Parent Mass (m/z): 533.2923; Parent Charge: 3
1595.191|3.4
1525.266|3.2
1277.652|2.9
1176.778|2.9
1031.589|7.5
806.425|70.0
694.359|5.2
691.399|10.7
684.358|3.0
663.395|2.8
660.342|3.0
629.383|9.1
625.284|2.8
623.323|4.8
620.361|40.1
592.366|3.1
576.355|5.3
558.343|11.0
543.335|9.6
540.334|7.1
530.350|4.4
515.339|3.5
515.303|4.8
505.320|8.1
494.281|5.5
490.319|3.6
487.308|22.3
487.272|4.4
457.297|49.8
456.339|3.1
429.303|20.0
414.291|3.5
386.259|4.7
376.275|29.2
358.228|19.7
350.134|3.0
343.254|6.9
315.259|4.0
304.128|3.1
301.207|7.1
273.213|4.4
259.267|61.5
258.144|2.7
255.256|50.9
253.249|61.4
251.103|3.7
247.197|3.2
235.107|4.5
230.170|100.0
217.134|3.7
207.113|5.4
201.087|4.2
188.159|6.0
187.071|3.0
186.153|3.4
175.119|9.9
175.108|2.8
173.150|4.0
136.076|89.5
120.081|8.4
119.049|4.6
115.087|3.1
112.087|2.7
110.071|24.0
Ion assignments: no ion series assigned
Call: no confident match

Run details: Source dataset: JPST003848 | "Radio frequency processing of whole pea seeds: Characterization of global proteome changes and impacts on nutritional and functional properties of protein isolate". The sample material stems from Lathyrus oleraceus subsp. oleraceus. Conditions of this sample: material: seed protein isolate. Digestion: trypsin. Tandem mass spectra were obtained on Q Exactive.